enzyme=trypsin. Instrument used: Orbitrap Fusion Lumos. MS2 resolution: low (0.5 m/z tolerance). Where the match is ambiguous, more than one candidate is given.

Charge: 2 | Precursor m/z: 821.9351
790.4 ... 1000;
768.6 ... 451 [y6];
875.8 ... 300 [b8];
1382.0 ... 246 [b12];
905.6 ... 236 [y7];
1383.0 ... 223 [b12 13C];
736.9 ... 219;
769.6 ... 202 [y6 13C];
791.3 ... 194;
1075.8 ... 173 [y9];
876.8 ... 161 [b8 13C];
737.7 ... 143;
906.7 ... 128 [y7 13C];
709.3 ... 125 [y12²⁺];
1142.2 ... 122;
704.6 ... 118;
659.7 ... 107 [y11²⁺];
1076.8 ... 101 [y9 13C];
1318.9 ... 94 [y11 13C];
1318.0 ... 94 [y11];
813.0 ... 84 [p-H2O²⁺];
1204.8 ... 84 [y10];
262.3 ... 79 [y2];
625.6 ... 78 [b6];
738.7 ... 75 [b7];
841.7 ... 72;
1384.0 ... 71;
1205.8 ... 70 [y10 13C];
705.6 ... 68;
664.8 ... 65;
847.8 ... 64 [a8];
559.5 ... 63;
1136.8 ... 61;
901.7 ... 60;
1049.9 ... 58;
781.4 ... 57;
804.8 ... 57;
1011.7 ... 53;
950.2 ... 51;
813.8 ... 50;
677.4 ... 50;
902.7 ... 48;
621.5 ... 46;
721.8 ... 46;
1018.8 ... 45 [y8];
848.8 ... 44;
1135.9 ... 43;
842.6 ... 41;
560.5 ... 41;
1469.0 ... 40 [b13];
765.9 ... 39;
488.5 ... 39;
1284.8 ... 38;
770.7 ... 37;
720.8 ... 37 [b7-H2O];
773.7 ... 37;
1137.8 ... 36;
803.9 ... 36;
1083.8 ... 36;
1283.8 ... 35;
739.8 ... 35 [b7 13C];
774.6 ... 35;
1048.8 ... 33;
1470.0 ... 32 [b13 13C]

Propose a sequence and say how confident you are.
ILVIEGLHPM(+15.99)FDSR - 0.99

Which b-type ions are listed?
b6, b7, b8, b12 and b13.